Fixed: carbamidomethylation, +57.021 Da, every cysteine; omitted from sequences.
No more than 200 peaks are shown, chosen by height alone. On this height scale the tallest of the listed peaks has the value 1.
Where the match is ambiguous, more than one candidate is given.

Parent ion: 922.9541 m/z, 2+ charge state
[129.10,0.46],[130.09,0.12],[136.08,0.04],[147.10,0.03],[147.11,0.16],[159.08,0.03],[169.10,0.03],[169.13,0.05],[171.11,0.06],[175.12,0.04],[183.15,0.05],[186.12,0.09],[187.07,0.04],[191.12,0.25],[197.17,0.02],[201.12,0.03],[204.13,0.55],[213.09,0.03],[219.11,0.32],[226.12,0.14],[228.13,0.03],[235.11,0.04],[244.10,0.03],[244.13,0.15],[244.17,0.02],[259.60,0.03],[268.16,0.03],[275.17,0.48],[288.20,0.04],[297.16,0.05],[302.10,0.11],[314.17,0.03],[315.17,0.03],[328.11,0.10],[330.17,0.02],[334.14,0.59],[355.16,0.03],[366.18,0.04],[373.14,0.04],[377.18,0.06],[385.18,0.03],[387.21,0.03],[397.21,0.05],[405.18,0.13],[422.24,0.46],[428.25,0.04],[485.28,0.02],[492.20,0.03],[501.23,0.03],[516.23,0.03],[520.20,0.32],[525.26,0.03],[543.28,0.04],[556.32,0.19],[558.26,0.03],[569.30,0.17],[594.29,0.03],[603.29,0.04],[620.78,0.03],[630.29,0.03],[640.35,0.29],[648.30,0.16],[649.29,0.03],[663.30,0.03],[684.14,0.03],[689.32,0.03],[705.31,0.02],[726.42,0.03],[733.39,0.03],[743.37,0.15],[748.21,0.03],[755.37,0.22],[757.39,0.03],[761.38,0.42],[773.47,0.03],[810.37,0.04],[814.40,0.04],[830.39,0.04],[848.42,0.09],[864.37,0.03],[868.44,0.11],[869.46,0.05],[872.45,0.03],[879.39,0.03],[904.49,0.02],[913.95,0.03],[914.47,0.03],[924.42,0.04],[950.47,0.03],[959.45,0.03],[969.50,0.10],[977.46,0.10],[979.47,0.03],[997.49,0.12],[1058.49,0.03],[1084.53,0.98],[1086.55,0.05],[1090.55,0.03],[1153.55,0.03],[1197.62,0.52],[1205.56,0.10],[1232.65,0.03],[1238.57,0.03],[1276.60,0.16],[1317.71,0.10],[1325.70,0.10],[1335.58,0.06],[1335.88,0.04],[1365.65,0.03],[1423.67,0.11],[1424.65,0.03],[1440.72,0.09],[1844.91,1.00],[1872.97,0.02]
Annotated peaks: y1 147.11; y2 204.13; y3 275.17; y4 422.24; y5 569.30; y6 640.35; y7 755.37; y9 997.49; y10 1084.53; y11 1197.62; y12 1325.70; b2 219.11; b3 334.14; b4 405.18; b5 520.20; b6 648.30; b7 761.38; b8 848.42; b9 977.46; b10 1090.55; b11 1205.56; b11(2+) 603.29; b12 1276.60; b13 1423.67; y1-H2O 129.10; y1-NH3 130.09; y2-H2O 186.12; b6-H2O 630.29; b7-H2O 743.37; b9-H2O 959.45; a2 191.12; a4 377.18; a7 733.39; precursor-H2O(2+) 913.95; precursor 1844.91; internal-AD-CO 159.08; internal-AD 187.07; internal-IS 201.12; internal-DK 244.13; internal-DAD 302.10; internal-ADK 315.17; internal-AFF 366.18; internal-ADAD 373.14; internal-ADKI 428.25
Candidate peptides:
1. FADADKISEIDAFFAGK [0.99]
Mods: none; Formula: C85H125N19O27; Monoisotopic mass: 1843.8992 Da; Precursor error: -3.0 ppm; Cleavages seen: 15 of 16; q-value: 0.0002; Order not shown by the fragments: F1-A2

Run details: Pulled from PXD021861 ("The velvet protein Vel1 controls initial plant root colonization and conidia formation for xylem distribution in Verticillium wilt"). Derived from Verticillium dahliae JR2. Sample details: strain: JR2; material: mycelium; medium: potato dextrose medium; time: 72 h growth; extract: GFP-Trap affinity pull-down. Digestion: trypsin. Spectra from Q Exactive HF. Multiply charged fragments may be listed at their singly charged m/z, since the data were charge-deconvoluted.